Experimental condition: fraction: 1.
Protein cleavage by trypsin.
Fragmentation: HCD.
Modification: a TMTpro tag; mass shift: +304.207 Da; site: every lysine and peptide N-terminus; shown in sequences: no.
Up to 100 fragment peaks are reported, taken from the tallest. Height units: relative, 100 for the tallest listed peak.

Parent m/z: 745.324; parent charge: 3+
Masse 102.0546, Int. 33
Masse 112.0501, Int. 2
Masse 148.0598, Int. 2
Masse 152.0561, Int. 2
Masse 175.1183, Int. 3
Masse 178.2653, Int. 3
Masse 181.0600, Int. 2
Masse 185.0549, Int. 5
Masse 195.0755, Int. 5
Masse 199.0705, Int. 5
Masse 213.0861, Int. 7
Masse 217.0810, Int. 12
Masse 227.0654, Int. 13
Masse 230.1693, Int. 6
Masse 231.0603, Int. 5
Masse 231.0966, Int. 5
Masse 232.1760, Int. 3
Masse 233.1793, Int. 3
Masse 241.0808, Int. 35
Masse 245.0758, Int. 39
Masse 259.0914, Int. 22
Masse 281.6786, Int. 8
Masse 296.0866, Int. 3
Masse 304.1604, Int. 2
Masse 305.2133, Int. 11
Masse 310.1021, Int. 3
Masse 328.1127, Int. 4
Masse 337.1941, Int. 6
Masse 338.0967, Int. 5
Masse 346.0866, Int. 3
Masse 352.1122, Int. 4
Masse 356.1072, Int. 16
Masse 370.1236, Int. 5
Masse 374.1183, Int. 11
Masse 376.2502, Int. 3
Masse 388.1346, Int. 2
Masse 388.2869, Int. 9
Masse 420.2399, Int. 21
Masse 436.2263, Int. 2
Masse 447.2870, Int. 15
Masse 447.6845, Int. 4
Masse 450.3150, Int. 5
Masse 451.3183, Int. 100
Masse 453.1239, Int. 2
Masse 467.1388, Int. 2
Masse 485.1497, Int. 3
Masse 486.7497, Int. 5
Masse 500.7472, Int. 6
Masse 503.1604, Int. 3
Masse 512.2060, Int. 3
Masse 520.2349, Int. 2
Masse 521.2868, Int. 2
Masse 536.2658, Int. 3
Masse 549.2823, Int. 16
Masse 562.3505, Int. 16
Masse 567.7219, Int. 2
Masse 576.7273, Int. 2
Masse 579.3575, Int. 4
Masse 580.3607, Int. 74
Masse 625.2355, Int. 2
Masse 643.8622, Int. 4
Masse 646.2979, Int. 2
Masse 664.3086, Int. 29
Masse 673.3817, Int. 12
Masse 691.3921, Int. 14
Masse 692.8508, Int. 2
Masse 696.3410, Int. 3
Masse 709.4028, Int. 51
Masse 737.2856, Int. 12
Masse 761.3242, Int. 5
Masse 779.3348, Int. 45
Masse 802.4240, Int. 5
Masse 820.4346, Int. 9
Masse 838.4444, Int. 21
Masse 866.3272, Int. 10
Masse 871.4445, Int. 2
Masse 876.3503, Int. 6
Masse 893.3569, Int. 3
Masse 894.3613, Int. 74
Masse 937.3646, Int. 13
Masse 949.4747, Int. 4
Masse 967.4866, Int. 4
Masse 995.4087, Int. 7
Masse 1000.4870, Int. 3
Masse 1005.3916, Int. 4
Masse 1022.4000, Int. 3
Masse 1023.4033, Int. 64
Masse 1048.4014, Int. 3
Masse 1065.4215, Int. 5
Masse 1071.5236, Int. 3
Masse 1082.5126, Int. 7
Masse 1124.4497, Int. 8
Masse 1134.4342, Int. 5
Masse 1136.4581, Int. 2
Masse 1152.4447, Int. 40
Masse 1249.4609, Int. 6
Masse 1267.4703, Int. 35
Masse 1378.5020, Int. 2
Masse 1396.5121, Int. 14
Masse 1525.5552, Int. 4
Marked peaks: y1 (451.3183), b5 (894.3613), y2 (580.3607), b6 (1023.4033), y3 (709.4028), b4 (779.3348), b7 (1152.4447), int ED (245.0758), b8 (1267.4703), int EE-H2O (241.0808), imm E (102.0546), b3 (664.3086), int EE (259.0914), y4 (838.4444), b1 (420.2399), int DEE-H2O (356.1072), y2-H2O (562.3505), b2 (549.2823), y3-H2O (691.3921), b9 (1396.5121), int ED-H2O (227.0654), int ED-CO (217.0810), intact tag (305.2133), int DEE (374.1183), y4-H2O (820.4346), y2-H2O^2 (281.6786), a7 (1124.4497), a6 (995.4087), y6 (1082.5126), b5-H2O (876.3503), b8-H2O (1249.4609), int EE-CO (231.0966), b7-H2O (1134.4342), int DD (231.0603), int EEE-H2O (370.1236), b4-H2O (761.3242), y5 (967.4866), b6-H2O (1005.3916), y5-H2O (949.4747), b10 (1525.5552), int EEDE (503.1604), int DDD (346.0866), b3-H2O (646.2979), a2 (521.2868), int EEE (388.1346), b9-H2O (1378.5020)
Top candidate: DEDDDEEDEEEEK 0.99
Mods: only the fixed ones; Intensity explained: 79%; Backbone bonds with an ion: 12 of 12; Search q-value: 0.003; Observed mass: 2232.950 Da; Specificity: one end was not made by the enzyme